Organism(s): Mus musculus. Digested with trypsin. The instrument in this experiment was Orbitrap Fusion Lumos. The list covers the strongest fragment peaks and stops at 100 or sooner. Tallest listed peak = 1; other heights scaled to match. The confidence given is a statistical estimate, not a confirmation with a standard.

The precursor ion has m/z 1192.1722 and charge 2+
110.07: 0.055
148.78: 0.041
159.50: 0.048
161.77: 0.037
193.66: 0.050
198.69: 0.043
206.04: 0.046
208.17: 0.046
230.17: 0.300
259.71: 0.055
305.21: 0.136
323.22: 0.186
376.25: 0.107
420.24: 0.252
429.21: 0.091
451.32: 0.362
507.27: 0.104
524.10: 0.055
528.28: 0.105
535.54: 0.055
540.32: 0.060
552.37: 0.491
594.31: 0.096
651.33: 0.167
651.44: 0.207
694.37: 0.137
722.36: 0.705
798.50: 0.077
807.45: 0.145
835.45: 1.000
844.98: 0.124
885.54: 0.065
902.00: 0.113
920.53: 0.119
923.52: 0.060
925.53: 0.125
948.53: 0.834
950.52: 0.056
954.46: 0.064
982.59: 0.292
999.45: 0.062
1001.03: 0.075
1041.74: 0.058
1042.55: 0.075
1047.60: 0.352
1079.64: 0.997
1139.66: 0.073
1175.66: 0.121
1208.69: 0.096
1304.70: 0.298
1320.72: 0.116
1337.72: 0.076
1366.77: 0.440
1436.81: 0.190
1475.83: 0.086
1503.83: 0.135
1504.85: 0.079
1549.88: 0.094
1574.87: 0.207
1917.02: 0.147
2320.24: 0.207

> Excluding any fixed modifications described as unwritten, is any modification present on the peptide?
Yes (a TMTpro tag on the N-terminus and a TMTpro tag on K17).

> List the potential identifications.
[+304.2071]-DSSGALIVQEPPSFVTK[+304.2071]
Probability: 99%

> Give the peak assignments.
305.21: tag ion
420.24: b1
429.21: internal PPSF
451.32: y1
507.27: b2
528.28: internal PPSFV
552.37: y2
594.31: b3
651.33: b4
651.44: y3
694.37: a5
722.36: b5
798.50: y4
807.45: a6
835.45: b6
885.54: y5
920.53: a7
948.53: b7
982.59: y6
1047.60: b8
1079.64: y7
1175.66: b9
1208.69: y8
1304.70: b10